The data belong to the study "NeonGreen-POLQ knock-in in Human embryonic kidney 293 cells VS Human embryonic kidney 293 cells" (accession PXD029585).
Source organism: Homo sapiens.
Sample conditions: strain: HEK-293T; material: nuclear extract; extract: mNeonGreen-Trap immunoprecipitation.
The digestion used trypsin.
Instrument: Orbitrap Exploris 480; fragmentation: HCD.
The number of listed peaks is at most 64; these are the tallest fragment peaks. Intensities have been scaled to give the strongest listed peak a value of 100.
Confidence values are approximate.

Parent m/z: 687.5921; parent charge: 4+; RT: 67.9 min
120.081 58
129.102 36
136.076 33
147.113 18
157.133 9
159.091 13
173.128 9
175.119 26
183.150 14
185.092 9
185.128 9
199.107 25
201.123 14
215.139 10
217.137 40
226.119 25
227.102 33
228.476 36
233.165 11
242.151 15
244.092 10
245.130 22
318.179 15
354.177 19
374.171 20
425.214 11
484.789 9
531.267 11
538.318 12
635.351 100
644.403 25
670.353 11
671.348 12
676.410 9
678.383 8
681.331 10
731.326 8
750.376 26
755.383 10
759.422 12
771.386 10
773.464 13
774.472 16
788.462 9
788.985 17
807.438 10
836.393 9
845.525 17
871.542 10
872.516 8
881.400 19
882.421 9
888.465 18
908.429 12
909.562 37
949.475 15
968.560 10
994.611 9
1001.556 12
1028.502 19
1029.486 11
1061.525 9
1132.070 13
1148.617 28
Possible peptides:
1) MPQQPPLHYAKPSPFFMDPIYSR, probability 90%
Modifications: none | Chemical formula: C129H187N31O32S2 | Organism: Homo sapiens | Neutral mass: 2746.339 Da
Peak identities:
immonium F 120.081
immonium Y 136.076
y1 175.119
y5²⁺ 318.179
int(PQQ) 354.177
y3 425.214
y5 635.351
y6 750.376
y19²⁺ 1132.070
Further peaks fit a co-eluting peptide: PEFLEDPSVLTK, 2+, precursor 687.86. Ions: y1 147.113, b2 227.102, b3 374.171, b6 731.326, y7 759.422, y8 888.465, y9 1001.556, y10 1148.617